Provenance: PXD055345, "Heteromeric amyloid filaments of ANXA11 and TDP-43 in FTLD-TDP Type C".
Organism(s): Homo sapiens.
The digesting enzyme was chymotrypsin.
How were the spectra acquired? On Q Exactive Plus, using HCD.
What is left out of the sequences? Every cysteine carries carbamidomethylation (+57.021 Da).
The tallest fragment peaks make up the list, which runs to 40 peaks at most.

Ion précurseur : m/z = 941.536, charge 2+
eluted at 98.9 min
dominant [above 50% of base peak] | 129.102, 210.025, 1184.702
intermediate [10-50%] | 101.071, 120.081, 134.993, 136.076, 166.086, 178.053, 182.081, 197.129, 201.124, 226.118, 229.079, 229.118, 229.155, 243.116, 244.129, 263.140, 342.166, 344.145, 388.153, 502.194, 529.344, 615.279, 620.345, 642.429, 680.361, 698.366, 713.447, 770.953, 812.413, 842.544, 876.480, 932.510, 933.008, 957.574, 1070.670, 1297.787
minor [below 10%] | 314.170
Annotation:
- y10, 1184.702
- y11, 1297.787
- y8, 957.574
- y7, 842.544
- b2, 229.079
- y12 2+, 713.447
- b6, 698.366
- y9, 1070.670
- int. DK, 244.129
- y4, 529.344
- y5, 642.429
- int. DLD, 344.145
- b7, 812.413
- parent-NH3 2+, 933.008
- int. DL, 229.118
- b3, 342.166
- imm. Q, 101.071
- b6-H2O, 680.361
- y13 2+, 770.953
- int. SI, 201.124
- a3, 314.170
Assignment: (+42.01)-ADLDKLNIDSIIQRLL
How sure: 0.99
Alternative assignments: none found
Elemental formula: C83H144N22O27
Calculated monoisotopic mass: 1881.0571 Da
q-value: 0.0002
Protein match: Serine/threonine-protein phosphatase PP1-gamma catalytic subunit (PPP1CC, P36873)
Location: 2-17
Species: Homo sapiens